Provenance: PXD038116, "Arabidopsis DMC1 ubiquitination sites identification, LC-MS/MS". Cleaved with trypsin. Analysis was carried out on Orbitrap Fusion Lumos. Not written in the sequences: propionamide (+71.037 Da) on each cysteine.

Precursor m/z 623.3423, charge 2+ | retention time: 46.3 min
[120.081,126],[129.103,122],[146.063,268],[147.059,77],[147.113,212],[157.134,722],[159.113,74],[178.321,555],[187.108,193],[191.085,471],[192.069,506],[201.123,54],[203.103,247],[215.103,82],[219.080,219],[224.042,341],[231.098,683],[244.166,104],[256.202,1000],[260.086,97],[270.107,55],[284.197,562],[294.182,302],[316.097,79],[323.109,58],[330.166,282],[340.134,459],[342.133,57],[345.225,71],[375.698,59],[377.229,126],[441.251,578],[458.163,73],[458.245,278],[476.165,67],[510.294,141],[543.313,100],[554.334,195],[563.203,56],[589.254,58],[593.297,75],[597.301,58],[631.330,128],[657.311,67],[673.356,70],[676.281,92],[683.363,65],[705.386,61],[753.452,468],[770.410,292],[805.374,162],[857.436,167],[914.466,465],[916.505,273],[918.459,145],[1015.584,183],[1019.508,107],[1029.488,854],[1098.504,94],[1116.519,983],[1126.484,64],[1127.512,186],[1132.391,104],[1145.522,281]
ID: TEVYPIGIEPK
P(correct): 99%
Molecular formula: C58H92N12O18; Theoretical neutral mass: 1244.6653 Da; Precursor error: +3.8 ppm; Bonds covered: 6 of 10; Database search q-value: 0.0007; Observed mass: 1244.670 Da
Identified fragments: {"129.10": "y1-18", "147.11": "y1", "203.10": "a2", "231.10": "b2", "244.17": "y2", "330.17": "b3", "377.23": "y7^2", "543.31": "y5", "753.45": "y7", "1015.58": "y9"}